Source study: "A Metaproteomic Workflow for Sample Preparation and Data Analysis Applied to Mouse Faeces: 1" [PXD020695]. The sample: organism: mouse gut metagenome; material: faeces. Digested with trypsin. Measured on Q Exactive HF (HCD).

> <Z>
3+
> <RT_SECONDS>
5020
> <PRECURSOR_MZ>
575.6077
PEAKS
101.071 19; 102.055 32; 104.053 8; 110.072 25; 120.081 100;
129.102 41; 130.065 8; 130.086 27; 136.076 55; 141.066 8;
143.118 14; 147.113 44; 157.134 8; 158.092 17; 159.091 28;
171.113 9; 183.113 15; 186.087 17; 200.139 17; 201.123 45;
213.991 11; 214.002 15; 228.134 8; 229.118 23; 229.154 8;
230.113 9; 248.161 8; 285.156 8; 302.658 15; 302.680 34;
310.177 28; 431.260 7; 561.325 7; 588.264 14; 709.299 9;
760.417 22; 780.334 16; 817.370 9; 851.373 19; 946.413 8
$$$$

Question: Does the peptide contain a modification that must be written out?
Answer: The answer is no.

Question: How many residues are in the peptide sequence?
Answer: A total of 14 residues.

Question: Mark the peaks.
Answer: 147.113 -> y1; 310.177 -> y2; 588.264 -> y4; 817.370 -> y6; 946.413 -> y7; 228.134 -> b2; 285.156 -> b3; 129.102 -> y1-H2O; 130.086 -> y1-NH3; 200.139 -> a2; 101.071 -> Q immonium; 102.055 -> E immonium; 120.081 -> F immonium; 136.076 -> Y immonium

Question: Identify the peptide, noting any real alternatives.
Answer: INGFTFVETQYDYK
Confidence: 90%

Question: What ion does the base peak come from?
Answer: Ion F immonium is the peak at m/z 120.081: the immonium ion of phenylalanine.

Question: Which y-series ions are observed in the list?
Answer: y1, y2, y4, y6 and y7.

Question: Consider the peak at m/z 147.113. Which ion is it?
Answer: What appears at m/z 147.113 is y1, namely the last residue (K), charge 1+.

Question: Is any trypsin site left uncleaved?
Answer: Missed sites: 0.